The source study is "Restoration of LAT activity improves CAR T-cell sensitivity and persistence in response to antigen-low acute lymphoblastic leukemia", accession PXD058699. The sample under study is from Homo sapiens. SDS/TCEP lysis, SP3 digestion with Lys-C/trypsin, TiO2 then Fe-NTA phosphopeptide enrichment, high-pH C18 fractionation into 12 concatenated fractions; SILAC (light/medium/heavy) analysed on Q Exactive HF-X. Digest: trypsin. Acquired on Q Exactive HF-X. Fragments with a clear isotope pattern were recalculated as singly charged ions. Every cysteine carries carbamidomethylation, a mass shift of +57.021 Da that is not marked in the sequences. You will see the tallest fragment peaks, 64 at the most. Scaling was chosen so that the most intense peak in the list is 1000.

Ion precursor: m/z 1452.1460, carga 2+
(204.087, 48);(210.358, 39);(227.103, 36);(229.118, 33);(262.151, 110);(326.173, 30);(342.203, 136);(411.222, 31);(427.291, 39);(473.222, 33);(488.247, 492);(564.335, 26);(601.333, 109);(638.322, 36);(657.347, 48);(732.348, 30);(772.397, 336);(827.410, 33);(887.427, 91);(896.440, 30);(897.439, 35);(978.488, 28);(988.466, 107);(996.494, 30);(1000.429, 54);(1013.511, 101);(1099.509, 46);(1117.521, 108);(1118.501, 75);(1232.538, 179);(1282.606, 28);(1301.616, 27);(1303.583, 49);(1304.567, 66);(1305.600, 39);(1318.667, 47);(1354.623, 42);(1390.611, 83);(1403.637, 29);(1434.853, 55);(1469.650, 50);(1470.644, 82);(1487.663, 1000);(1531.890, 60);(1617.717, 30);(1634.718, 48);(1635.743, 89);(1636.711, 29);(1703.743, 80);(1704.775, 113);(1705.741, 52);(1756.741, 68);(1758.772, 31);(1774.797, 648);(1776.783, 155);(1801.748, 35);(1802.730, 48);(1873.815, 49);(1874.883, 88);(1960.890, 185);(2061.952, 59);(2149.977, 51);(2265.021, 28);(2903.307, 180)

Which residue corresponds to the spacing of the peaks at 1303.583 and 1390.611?
A difference of 87.028 is observed; it matches serine (S), residue mass 87.032.

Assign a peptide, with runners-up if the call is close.
LLDLSDSTSVAS[Phospho]FPSADETDGNLPESR
Probability: 98%

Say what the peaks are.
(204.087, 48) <?>;(210.358, 39) <?>;(227.103, 36) <internal PE>;(229.118, 33) <internal LD>;(262.151, 110) <y2>;(326.173, 30) <?>;(342.203, 136) <b3>;(411.222, 31) <?>;(427.291, 39) <?>;(473.222, 33) <?>;(488.247, 492) <y4>;(564.335, 26) <?>;(601.333, 109) <y5>;(638.322, 36) <?>;(657.347, 48) <b6>;(732.348, 30) <?>;(772.397, 336) <y7>;(827.410, 33) <b8-18>;(887.427, 91) <y8>;(896.440, 30) <?>;(897.439, 35) <?>;(978.488, 28) <?>;(988.466, 107) <y9>;(996.494, 30) <?>;(1000.429, 54) <?>;(1013.511, 101) <b10-18>;(1099.509, 46) <y10-18>;(1117.521, 108) <y10>;(1118.501, 75) <?>;(1232.538, 179) <y11>;(1282.606, 28) <?>;(1301.616, 27) <?>;(1303.583, 49) <y12>;(1304.567, 66) <?>;(1305.600, 39) <?>;(1318.667, 47) <b13-98>;(1354.623, 42) <?>;(1390.611, 83) <y13>;(1403.637, 29) <?>;(1434.853, 55) <?>;(1469.650, 50) <y14-18>;(1470.644, 82) <y14-17>;(1487.663, 1000) <y14>;(1531.890, 60) <?>;(1617.717, 30) <y15-17>;(1634.718, 48) <y15>;(1635.743, 89) <?>;(1636.711, 29) <?>;(1703.743, 80) <y16-98>;(1704.775, 113) <?>;(1705.741, 52) <?>;(1756.741, 68) <?>;(1758.772, 31) <?>;(1774.797, 648) <y17-98>;(1776.783, 155) <?>;(1801.748, 35) <y16>;(1802.730, 48) <?>;(1873.815, 49) <?>;(1874.883, 88) <?>;(1960.890, 185) <y19-98>;(2061.952, 59) <y20-98>;(2149.977, 51) <?>;(2265.021, 28) <?>;(2903.307, 180) <precursor>

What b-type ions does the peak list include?
b3 and b6.

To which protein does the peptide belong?
Rho-associated protein kinase 1 (ROCK1, Q13464), residues 1094 to 1120.